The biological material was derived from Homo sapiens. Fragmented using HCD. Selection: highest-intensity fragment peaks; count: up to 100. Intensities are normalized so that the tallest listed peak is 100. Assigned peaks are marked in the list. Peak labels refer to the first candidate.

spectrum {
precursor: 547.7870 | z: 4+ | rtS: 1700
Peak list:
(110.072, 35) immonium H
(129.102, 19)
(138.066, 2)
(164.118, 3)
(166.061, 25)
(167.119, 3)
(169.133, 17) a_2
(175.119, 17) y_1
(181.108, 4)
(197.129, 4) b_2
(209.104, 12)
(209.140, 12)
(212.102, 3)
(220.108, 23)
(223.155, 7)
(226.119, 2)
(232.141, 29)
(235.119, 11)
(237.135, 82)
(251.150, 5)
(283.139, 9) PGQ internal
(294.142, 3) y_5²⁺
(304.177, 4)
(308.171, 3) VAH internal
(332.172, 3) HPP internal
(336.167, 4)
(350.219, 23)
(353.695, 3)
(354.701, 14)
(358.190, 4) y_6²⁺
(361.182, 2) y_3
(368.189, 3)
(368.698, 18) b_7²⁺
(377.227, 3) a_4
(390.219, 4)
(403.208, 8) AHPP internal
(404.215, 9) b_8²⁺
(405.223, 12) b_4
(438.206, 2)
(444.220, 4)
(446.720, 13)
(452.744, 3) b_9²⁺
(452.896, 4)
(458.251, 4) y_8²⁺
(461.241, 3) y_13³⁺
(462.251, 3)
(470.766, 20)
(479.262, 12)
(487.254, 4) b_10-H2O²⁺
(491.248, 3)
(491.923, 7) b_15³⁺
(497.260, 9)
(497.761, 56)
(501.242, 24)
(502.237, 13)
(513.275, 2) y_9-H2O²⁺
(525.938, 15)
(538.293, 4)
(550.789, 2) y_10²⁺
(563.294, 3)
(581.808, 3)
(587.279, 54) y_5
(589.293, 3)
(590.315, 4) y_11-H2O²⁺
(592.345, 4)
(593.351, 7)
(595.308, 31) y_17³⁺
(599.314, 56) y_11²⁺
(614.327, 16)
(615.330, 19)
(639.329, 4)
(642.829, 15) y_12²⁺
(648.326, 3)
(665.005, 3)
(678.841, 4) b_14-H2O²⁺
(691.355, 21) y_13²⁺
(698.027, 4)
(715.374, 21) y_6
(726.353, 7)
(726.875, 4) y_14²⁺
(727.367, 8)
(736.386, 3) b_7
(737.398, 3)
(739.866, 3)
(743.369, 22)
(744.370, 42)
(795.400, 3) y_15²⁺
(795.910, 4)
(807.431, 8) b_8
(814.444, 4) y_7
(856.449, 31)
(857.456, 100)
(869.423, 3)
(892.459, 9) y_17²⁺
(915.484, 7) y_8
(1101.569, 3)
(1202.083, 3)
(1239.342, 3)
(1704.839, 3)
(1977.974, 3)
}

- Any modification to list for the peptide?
  Negative.

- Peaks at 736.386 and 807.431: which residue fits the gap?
  They sit 71.045 apart, and that matches alanine (A) (residue mass 71.037).

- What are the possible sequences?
  PVAHPPHAPSPGQTVKPEADR (very high)

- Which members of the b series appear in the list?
  b2, b4, b7, b8, b9 and b15.